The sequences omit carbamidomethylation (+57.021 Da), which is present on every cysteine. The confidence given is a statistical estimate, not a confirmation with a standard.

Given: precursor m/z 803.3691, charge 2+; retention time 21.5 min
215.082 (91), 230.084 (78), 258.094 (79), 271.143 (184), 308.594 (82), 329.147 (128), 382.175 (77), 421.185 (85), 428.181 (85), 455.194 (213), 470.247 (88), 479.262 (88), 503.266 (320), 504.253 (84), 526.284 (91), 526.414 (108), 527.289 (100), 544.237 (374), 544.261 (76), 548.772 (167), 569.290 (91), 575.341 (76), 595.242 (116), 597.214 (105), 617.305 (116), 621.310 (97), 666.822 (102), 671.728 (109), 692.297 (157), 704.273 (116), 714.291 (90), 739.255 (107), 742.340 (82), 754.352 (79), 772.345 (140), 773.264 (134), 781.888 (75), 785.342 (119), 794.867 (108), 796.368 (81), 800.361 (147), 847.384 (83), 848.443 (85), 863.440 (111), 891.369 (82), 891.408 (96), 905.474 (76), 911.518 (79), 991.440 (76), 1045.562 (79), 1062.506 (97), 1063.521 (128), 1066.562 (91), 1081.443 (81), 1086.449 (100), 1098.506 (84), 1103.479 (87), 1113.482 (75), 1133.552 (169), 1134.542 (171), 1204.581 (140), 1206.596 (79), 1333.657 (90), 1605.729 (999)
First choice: GSEQAACVSVNPVCK (0.99)
PTMs: only the fixed ones; Chemical formula: C64H108N20O24S2; Explained intensity: 38%; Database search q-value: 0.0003; Neutral mass: 1604.724 Da; Order not fixed by the main ion series: G1-E3, V8-V10, P12-K15
Peak annotations: 329.147 internal EQA, 455.194 b5-H2O, 503.266 y4, 544.237 b6, 617.305 y5, 666.822 y12^2+, 704.273 b7, 794.867 precursor-NH3^2+, 1062.506 y9, 1086.449 b11-NH3, 1103.479 b11, 1133.552 y10, 1204.581 y11, 1605.729 precursor

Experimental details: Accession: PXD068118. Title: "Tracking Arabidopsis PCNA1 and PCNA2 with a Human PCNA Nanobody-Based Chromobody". The sample originates from Arabidopsis thaliana. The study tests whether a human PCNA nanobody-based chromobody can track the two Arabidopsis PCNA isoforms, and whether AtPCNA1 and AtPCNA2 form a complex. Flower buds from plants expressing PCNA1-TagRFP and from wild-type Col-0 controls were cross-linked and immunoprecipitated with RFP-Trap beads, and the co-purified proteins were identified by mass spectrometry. Conditions of this sample: material: flower buds; genotype: pPCNA1-PCNA1-TagRFP expressing; treatment: pull-down with RFP-Trap; extract: formaldehyde cross-linked RFP-Trap immunoprecipitate. The digesting enzyme was trypsin. The mass spectrometer was timsTOF Pro 2.